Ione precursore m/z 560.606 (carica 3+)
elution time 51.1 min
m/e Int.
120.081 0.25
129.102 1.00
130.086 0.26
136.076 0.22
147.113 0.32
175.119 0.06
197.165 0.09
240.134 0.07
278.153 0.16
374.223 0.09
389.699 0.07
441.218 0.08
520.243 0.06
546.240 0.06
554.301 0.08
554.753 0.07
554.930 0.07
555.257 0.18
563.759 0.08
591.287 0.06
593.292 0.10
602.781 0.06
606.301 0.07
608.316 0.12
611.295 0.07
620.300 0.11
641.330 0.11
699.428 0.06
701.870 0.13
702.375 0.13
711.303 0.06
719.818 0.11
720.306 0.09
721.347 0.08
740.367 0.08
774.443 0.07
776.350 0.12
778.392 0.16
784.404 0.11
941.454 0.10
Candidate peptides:
1. KIDNHMYHSLYMK | 99%
Intensity explained: 68%
Cleavages seen: 10 of 12
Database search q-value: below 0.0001
Residues whose order the peaks leave open: D3-H5
Labelled peaks: 147.11 is y1 | 278.15 is y2 | 441.22 is y3 | 554.30 is y4 | 641.33 is y5 | 778.39 is y6 | 389.70 is y6^2 | 941.45 is y7 | 719.82 is y11^2 | 776.35 is y12^2 | 608.32 is b5 | 520.24 is b8^2 | 563.76 is b9^2 | 620.30 is b10^2 | 129.10 is y1-H2O | 130.09 is y1-NH3 | 711.30 is y11-NH3^2 | 591.29 is b5-NH3 | 721.35 is b6-H2O | 554.75 is b9-H2O^2 | 611.30 is b10-H2O^2 | 554.93 is parent-NH3^3 | 136.08 is Y immonium

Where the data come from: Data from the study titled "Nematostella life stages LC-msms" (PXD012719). Species of origin: Nematostella vectensis. Enzymatic digestion was performed using trypsin. These are HCD spectra acquired on Q Exactive.